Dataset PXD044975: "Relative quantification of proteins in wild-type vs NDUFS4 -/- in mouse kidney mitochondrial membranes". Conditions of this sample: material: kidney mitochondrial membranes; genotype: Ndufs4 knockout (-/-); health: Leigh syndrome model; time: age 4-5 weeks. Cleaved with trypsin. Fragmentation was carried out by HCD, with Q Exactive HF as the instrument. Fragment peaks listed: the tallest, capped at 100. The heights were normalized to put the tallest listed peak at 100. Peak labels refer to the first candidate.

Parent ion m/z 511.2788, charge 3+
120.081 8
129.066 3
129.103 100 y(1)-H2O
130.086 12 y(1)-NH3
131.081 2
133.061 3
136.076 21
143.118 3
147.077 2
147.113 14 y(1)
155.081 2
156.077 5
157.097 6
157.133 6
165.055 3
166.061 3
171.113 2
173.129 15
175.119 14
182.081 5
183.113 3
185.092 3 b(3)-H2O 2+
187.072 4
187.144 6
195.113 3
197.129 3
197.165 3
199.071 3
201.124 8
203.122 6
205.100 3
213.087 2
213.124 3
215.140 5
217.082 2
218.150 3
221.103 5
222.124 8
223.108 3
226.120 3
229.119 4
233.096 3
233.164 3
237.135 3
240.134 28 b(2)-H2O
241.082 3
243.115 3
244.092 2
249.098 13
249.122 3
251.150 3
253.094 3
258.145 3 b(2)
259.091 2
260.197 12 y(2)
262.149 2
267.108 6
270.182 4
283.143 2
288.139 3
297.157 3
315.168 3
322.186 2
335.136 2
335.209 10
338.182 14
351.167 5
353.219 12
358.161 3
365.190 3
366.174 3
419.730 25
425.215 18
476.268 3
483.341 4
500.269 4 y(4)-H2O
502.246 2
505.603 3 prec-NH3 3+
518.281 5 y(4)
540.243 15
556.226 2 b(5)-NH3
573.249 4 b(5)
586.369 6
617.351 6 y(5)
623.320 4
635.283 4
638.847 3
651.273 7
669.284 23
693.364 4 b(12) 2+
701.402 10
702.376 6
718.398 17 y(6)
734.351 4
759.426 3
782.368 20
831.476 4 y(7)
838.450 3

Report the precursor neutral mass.
From (m/z − 1.00728) × 3 we get 1530.815 Da.

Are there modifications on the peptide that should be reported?
Negative.

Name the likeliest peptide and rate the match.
{"KEEGEKLTVEELK": "near certain"}

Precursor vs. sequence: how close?
The theoretical value, m/z 511.2786, yields a relative error of +0.3 ppm.